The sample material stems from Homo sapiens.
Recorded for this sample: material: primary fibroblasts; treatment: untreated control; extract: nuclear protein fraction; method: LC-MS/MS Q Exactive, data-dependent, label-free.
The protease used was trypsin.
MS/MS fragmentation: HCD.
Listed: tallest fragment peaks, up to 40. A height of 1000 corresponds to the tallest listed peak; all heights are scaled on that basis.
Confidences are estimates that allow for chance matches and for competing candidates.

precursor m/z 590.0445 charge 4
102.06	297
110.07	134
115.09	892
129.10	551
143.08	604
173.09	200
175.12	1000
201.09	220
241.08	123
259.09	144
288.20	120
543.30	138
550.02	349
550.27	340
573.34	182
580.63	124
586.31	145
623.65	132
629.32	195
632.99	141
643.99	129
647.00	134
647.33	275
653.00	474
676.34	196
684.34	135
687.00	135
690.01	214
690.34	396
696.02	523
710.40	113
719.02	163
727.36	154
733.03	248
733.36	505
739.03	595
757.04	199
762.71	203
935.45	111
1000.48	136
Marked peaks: {"immonium E": 102.06, "a2+": 115.09, "b2+": 143.08, "int. AE-CO": 173.09, "y1+": 175.12, "int. AE": 201.09, "int. EE-H2O": 241.08, "int. EE": 259.09, "y14+++": 543.30, "y15+++": 586.31, "y16+++": 629.32, "y17+++": 653.00, "y18+++": 696.02, "y19+++": 739.03, "y20+++": 762.71}
Proposed peptide: AAEEAEEARVQAEREAAQSRR - fairly high, 90%
PTMs: none
Formula: C93H157N35O37
Explained intensity: 52%
Protein match: Plectin (PLEC, Q15149)
Taxon: Homo sapiens
Neutral mass: 2356.149 Da
Order not shown by the fragments: A8-R20